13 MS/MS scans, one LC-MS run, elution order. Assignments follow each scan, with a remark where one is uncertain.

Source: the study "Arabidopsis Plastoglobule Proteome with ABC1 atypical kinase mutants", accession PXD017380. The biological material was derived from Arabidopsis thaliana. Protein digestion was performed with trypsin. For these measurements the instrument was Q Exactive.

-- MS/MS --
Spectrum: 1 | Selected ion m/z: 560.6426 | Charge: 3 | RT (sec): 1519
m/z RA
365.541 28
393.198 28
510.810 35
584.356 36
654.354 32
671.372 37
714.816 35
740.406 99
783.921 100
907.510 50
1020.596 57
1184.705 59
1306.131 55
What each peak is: 510.810 [y9^2], 584.356 [y5], 740.406 [y14^2], 783.921 [y15^2], 907.510 [y8], 1020.596 [y9]
Proposed peptide: LSDGSSIISVHPRPSK (90%)

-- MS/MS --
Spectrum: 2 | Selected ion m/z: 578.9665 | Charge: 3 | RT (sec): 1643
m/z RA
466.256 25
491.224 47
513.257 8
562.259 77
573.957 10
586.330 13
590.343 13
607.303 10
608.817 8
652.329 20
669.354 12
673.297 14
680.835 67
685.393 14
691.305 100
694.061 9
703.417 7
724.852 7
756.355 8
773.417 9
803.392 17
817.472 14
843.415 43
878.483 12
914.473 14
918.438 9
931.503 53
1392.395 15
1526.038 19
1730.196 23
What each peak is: 466.256 [b9^2], 491.224 [y5], 562.259 [y6], 673.297 [y7-18], 680.835 [y14^2], 691.305 [y7], 703.417 [b7], 817.472 [b8], 914.473 [b9-17], 918.438 [y9], 931.503 [b9]
Proposed peptide: FVKGASINNLEAGSDGR (90%)

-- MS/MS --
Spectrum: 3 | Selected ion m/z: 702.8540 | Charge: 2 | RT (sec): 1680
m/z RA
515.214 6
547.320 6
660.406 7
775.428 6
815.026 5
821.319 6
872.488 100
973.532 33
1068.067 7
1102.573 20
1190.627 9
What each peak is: 515.214 [b6-18], 547.320 [y5], 660.406 [y6], 775.428 [y7], 872.488 [y8], 973.532 [y9], 1102.573 [y10]
Proposed peptide: ASGSETPDLTVATR (90%)

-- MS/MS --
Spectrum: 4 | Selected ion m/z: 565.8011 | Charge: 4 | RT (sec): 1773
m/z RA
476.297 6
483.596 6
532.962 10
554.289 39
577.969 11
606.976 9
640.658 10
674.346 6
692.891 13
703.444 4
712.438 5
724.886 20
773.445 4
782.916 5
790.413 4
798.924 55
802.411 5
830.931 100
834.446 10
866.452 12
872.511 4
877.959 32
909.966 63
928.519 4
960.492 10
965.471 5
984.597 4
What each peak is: 483.596 [y13^3], 554.289 [y15^3], 577.969 [y16^3], 606.976 [y17^3], 640.658 [y18^3], 692.891 [y13-64^2], 703.444 [y6], 724.886 [y13^2], 830.931 [y15^2], 834.446 [y16-64^2], 866.452 [y16^2], 909.966 [y17^2], 960.492 [y18^2], 965.471 [b10-18]
Proposed peptide: NILTSAPDGNREAAM(ox)KVLTSR (90%)

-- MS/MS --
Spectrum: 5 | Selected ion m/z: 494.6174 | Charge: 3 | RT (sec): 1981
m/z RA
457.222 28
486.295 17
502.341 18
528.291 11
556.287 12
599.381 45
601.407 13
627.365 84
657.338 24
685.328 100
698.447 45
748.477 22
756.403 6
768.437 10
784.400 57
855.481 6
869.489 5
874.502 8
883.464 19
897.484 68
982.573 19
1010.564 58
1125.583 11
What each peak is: 486.295 [y4], 528.291 [a5], 556.287 [b5], 599.381 [y5], 627.365 [y11^2], 657.338 [a6], 685.328 [b6], 698.447 [y6], 756.403 [a7], 784.400 [b7], 883.464 [b8], 1125.583 [b10]
Proposed peptide: DIGRNEVVLEIPK (99%)

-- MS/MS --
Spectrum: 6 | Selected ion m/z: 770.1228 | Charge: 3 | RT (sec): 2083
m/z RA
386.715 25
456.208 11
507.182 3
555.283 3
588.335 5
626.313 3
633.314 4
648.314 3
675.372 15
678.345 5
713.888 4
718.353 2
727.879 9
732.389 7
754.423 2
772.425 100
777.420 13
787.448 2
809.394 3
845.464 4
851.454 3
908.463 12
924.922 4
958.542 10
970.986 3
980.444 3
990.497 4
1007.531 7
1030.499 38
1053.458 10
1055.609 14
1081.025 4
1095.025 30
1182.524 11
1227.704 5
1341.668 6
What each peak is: 633.314 [y5], 732.389 [y6], 845.464 [y7], 958.542 [y8], 1055.609 [y9], 1227.704 [y11]
Proposed peptide: TVVSDKKPLITAPLIVMVNNR (90%)

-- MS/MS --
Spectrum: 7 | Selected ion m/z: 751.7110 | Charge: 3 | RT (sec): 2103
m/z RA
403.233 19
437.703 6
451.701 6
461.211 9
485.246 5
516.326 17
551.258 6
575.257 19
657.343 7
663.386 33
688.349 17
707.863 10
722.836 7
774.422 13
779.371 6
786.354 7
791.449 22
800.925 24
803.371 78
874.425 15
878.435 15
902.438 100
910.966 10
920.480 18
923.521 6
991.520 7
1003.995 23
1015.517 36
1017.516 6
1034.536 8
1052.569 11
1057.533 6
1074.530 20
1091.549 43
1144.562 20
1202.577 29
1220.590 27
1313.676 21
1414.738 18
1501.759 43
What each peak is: 403.233 [y7-17^2], 657.343 [y12^2], 707.863 [y13^2], 800.925 [y15^2], 902.438 [y17-17^2], 910.966 [y17^2], 923.521 [y8], 1003.995 [y19^2], 1052.569 [y9], 1313.676 [y12], 1414.738 [y13], 1501.759 [y14]
Proposed peptide: VFGEGYVSTGGFETTKEFVAK (90%)

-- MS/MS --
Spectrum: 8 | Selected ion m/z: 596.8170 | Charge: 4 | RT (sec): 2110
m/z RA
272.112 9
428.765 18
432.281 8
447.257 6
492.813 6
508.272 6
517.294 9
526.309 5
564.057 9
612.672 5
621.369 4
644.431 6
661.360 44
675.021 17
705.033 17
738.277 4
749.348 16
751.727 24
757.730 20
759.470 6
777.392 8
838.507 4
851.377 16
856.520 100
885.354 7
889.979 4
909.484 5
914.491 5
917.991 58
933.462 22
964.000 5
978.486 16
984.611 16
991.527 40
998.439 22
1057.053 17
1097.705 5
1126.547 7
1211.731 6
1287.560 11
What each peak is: 428.765 [y8^2], 432.281 [y4], 492.813 [y9^2], 644.431 [y6], 661.360 [y17^3], 705.033 [y18^3], 757.730 [y20^3], 759.470 [y7], 838.507 [y8-18], 856.520 [y8], 909.484 [y16-17^2], 917.991 [y16^2], 984.611 [y9], 991.527 [y17^2], 1057.053 [y18^2], 1097.705 [y10], 1211.731 [y11], 1287.560 [b11]
Proposed peptide: LGTMFGC(cam)DKYNIKPDLVTLAK (99%)

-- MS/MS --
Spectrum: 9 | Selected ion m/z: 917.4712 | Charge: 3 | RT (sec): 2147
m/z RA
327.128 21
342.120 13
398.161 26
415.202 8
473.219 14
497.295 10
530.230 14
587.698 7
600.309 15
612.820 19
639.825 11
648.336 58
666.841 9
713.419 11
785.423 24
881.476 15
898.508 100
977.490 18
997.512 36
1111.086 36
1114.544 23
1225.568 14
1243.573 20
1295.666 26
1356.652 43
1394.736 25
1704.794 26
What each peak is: 398.161 [b5-17], 415.202 [b5], 473.219 [y4], 612.820 [b12^2], 639.825 [b13-17^2], 648.336 [b13^2], 785.423 [b8], 881.476 [b9-17], 898.508 [b9], 997.512 [b19^2], 1111.086 [b21^2], 1114.544 [y10], 1225.568 [y11-18], 1243.573 [y11], 1295.666 [b13], 1356.652 [y12], 1394.736 [b14]
Proposed peptide: ANAGTKLEIPDNAVLENKDINGPEDL (90%)

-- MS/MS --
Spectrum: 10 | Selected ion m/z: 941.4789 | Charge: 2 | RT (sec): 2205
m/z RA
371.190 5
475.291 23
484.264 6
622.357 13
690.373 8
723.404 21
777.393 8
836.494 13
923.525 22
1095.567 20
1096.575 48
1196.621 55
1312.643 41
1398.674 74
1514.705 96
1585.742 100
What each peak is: 475.291 [y4], 622.357 [y5], 723.404 [y6], 836.494 [y7], 923.525 [y8], 1095.567 [y10], 1196.621 [y11], 1398.674 [y13]
Proposed peptide: LAIADSDTGDSLTFSQLK (90%)

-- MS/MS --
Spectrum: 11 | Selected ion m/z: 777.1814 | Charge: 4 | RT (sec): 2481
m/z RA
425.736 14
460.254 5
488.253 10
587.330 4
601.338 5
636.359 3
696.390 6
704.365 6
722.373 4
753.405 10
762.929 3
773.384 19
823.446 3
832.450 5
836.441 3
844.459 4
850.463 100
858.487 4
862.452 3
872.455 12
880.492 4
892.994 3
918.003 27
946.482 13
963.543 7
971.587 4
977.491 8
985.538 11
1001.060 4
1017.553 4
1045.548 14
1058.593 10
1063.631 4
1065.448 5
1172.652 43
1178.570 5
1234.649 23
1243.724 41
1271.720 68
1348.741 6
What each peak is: 425.736 [y8^2], 488.253 [internal PGVYA], 601.338 [internal PGVYAI], 636.359 [b11^2], 696.390 [y6], 753.405 [y7], 762.929 [b14^2], 832.450 [y16-17^2], 844.459 [b15^2], 850.463 [y8], 858.487 [b7], 918.003 [y18^2], 963.543 [y9], 1058.593 [b9], 1172.652 [b10], 1234.649 [y12], 1243.724 [a11], 1271.720 [b11]
Proposed peptide: ILVNDRFLSNVPGVYAIGDVIPGPMLAHK (90%)

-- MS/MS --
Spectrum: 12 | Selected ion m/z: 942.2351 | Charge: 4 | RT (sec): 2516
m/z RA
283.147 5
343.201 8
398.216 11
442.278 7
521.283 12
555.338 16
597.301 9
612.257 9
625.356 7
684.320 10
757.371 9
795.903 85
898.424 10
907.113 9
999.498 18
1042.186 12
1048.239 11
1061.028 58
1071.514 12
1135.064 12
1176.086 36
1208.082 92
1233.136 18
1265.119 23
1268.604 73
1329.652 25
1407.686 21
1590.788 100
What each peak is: 343.201 [internal ASIA], 521.283 [y4], 597.301 [internal PNVSAQ], 795.903 [y14^2], 999.498 [y8], 1042.186 [y28^3], 1061.028 [y19^2], 1176.086 [y21-64^2], 1208.082 [y21^2], 1268.604 [y11], 1407.686 [y25^2], 1590.788 [y14]
Proposed peptide: VASIALSPNVSAQIFM(ox)GLM(ox)VNPPKPGDISYDQFAR (60%)

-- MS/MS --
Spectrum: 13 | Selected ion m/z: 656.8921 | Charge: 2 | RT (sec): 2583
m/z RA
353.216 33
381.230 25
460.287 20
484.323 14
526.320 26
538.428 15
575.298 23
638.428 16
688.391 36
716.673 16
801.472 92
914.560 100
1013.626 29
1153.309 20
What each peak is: 575.298 [y5], 688.391 [y6], 801.472 [y7], 914.560 [y8], 1013.626 [y9]
Proposed peptide: EGLVLLIDAIEK (90%)